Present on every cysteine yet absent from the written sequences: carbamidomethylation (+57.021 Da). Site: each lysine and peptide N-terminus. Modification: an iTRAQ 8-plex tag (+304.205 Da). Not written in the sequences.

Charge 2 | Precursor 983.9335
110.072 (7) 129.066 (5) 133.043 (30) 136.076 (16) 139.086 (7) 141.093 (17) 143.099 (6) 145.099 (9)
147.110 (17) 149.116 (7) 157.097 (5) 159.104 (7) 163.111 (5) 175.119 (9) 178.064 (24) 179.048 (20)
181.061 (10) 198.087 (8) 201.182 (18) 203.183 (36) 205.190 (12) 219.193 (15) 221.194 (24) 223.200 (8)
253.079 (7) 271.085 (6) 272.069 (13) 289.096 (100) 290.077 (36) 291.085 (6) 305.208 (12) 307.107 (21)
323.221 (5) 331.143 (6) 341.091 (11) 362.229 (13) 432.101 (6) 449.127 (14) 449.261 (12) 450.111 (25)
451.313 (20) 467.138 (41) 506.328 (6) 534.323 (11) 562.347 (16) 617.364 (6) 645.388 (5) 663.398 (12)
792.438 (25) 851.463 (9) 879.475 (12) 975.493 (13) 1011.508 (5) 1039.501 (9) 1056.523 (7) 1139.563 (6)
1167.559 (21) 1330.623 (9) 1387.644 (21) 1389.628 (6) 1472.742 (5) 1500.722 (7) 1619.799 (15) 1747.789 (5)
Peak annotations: 179.048 -> y1+ +C | 307.107 -> y2+ +Q | 467.138 -> y3+ +C | 362.229 -> b1+ +G | 449.261 -> b2+ +S | 562.347 -> b3+ +L | 663.398 -> b4+ +T | 792.438 -> b5+ +E | 879.475 -> b6+ +S | 1039.501 -> b7+ +C | 1167.559 -> b8+ +Q | 1330.623 -> b9+ +Y | 1387.644 -> b10+ +G | 1500.722 -> b11+ +I | 289.096 -> y2-H2O+ | 290.077 -> y2-NH3+ | 449.127 -> y3-H2O+ | 450.111 -> y3-NH3+ | 645.388 -> b4-H2O+ | 1011.508 -> a7+ | 1139.563 -> a8+ | 1472.742 -> a11+ | 331.143 -> internal-GIC | 133.043 -> C(cam) immonium | 136.076 -> Y immonium
Rank 1: GSLTESCQYGICQC
Posterior probability: 99%
Modified residues: only the fixed ones; Monoisotopic mass: 1965.8537 Da; Bonds covered: 13 of 13; Protein match: Putative basement membrane-specific heparan sulfate proteoglycan core protein isoform X11 (C7M84_005268, A0A3R7SUV3); Residues: 294-307; Protein's organism: Penaeus vannamei; Specificity: one end was not made by the enzyme; Order not fixed by the main ion series: none

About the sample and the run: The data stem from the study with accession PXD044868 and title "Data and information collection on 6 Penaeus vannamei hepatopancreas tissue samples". Sample species: Penaeus vannamei. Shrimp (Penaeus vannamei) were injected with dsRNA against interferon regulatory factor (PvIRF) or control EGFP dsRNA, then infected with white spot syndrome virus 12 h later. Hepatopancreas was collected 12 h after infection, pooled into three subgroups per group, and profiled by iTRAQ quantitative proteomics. The sample was digested using trypsin. Acquisition was done on Q Exactive HF.